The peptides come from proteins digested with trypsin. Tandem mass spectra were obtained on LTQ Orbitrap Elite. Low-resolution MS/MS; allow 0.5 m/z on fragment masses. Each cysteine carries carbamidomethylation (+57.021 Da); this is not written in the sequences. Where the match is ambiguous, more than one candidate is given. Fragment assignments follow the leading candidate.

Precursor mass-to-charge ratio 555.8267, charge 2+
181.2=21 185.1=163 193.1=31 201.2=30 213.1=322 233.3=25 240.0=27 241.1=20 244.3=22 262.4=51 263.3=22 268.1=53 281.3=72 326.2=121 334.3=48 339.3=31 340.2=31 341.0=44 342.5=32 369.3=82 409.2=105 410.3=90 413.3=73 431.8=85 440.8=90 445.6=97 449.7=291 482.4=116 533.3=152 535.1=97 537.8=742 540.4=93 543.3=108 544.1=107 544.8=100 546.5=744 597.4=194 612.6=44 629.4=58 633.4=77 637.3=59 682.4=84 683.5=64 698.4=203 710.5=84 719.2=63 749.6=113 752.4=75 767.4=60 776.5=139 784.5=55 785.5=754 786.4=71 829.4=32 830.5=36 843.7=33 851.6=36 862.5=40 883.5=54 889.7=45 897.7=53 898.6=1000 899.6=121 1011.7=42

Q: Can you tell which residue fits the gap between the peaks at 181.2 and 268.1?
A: Peak-to-peak difference 86.9; matches serine (S), residue mass 87.0.

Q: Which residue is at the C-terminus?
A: Arginine (R).

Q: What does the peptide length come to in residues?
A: Its length is 10 residues.

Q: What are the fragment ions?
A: 181.2 y1; 185.1 a2; 213.1 b2; 268.1 y2; 326.2 b3; 369.3 y3; 413.3 b4; 440.8 y8-H2O(2+); 449.7 y8(2+); 482.4 y4; 546.5 precursor-H2O(2+); 597.4 y5; 629.4 b6; 698.4 y6; 767.4 y7-H2O; 785.5 y7; 786.4 y7 13C; 843.7 b8; 898.6 y8; 899.6 y8 13C; 1011.7 y9

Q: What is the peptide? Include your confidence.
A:
1. VLISTDLTSR[Label:13C(6)] [firm, 99%]